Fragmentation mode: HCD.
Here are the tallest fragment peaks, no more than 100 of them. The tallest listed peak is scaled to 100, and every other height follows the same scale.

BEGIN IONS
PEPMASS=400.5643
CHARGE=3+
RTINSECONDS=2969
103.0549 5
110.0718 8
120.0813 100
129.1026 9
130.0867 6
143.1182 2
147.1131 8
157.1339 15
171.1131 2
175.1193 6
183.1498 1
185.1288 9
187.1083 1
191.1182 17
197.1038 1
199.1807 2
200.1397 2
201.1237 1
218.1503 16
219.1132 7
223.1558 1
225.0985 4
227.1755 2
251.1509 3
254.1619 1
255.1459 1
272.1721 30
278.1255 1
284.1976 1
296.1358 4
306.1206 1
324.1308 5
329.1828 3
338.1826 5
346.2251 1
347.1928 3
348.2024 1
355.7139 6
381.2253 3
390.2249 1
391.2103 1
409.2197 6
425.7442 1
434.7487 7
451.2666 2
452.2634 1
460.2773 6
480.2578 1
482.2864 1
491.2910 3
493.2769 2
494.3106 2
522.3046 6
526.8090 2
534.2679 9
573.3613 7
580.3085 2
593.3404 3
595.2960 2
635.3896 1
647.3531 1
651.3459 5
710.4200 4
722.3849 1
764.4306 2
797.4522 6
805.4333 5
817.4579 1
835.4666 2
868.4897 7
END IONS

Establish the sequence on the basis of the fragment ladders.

The 3+ precursor ion, m/z 400.5643, has neutral mass 1198.671 Da.

y series, reading in from the C-terminus, initial value water plus a proton (19.018):
y1 147.1131: +128.0953 = K
y2 218.1503: +71.0372 = A
y3 347.1928: +129.0425 = E
y4 460.2773: +113.0845 = L/I
y5 573.3613: +113.0840 = L/I
y6 710.4200: +137.0587 = H
y7 797.4522: +87.0322 = S
y8 868.4897: +71.0375 = A
Difference between MH+ and the last y ion: 331.19 = residues left unassigned

Combined: <gap 331.19>ASHLLEAK. These steps give only the mass of each gap. L = Leu or Ile.

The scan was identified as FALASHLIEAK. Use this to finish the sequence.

- FAL: calculated 331.190, observed 331.19
Whole peptide: calculated 1198.671 Da, measured 1198.671.

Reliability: confident, 99%
Explained peaks: 110.0718 [imm. H], 120.0813 [imm. F], 129.1026 [y1-H2O], 130.0867 [y1-NH3], 147.1131 [y1], 157.1339 [internal-AL-CO], 185.1288 [internal-AL], 191.1182 [a2], 197.1038 [internal-SH-CO], 199.1807 [internal-LI-CO], 200.1397 [y2-H2O], 201.1237 [y2-NH3], 218.1503 [y2], 219.1132 [b2], 223.1558 [internal-HL-CO], 225.0985 [internal-SH], 227.1755 [internal-LI], 251.1509 [internal-HL], 278.1255 [internal-ASH-H2O], 296.1358 [internal-ASH], 329.1828 [y3-H2O], 338.1826 [internal-SHL], 347.1928 [y3], 355.7139 [y6²⁺], 390.2249 [y7-H2O²⁺], 409.2197 [internal-LASH], 425.7442 [y8-H2O²⁺], 434.7487 [y8²⁺], 451.2666 [internal-SHLI], 460.2773 [y4], 482.2864 [y9-H2O²⁺], 491.2910 [y9²⁺], 493.2769 [internal-HLIE], 526.8090 [y10²⁺], 573.3613 [y5], 710.4200 [y6], 797.4522 [y7], 868.4897 [y8]